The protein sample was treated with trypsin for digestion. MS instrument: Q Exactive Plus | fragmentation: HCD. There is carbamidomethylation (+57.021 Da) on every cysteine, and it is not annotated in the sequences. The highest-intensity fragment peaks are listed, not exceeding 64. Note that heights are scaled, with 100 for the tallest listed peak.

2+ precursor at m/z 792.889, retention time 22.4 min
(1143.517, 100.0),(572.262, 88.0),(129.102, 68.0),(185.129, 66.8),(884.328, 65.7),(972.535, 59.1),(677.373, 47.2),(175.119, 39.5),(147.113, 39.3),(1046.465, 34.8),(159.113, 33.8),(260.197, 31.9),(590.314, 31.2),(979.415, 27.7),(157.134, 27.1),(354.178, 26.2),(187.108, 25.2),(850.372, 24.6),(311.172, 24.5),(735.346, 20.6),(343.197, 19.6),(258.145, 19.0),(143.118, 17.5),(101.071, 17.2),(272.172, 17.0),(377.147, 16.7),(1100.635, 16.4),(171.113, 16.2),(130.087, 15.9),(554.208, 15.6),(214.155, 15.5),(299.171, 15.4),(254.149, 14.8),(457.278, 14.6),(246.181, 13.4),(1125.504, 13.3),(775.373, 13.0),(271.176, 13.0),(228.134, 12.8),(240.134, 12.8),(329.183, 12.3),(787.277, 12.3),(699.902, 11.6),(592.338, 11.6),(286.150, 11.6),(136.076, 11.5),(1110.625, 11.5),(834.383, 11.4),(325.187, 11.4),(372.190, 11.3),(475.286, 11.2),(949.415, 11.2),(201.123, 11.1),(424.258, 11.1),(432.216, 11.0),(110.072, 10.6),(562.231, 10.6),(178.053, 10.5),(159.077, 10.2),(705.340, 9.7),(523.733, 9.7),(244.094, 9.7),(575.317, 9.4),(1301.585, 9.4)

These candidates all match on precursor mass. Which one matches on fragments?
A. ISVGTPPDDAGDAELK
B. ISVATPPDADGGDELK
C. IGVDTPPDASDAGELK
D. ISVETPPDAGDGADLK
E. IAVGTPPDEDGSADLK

E.

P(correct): 0.99
Fragment matches:
* 147.113 = y1+
* 260.197 = y2+
* 590.314 = y6+
* 705.340 = y7+
* 834.383 = y8+
* 949.415 = y9+
* 1046.465 = y10+
* 523.733 = y10++
* 1143.517 = y11+
* 572.262 = y11++
* 1301.585 = y13+
* 185.129 = b2+
* 129.102 = y1-H2O+
* 130.087 = y1-NH3+
* 1125.504 = y11-H2O+
* 424.258 = b5-H2O+
* 157.134 = a2+
* 228.134 = int AVG
* 240.134 = int VGT-H2O
* 258.145 = int VGT
* 329.183 = int AVGT
* 554.208 = int PPDED